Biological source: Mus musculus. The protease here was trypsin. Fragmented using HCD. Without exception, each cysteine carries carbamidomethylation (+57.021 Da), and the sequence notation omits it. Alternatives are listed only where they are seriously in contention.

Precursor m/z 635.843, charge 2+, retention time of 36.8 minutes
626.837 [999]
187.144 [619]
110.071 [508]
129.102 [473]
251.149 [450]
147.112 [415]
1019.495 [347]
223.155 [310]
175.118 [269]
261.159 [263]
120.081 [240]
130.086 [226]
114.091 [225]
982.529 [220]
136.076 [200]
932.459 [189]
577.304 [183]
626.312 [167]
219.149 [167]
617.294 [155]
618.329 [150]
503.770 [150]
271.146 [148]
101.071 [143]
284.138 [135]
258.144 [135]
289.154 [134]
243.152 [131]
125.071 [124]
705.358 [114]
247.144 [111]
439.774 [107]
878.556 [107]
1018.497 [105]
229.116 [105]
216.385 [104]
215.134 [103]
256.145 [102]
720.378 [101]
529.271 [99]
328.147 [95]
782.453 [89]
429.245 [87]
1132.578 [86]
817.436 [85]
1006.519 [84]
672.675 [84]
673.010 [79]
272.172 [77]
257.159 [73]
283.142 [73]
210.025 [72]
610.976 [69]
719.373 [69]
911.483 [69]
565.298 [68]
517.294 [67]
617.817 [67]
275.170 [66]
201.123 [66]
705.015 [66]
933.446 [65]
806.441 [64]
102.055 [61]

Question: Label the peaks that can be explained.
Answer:
ion	m/z
y1+	147.112
y2+	275.170
y4+	517.294
y6+	782.453
y7+	911.483
y8+	982.529
y9++	565.298
b2+	289.154
y1-H2O+	129.102
y1-NH3+	130.086
y2-H2O+	257.159
y2-NH3+	258.144
b2-H2O+	271.146
a1+	114.091
a2+	261.159
precursor-H2O++	626.837
immonium Q	101.071
immonium E	102.055
immonium H	110.071
immonium F	120.081

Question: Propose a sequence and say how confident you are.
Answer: [Acetyl]-VFAEHKEIQK 85%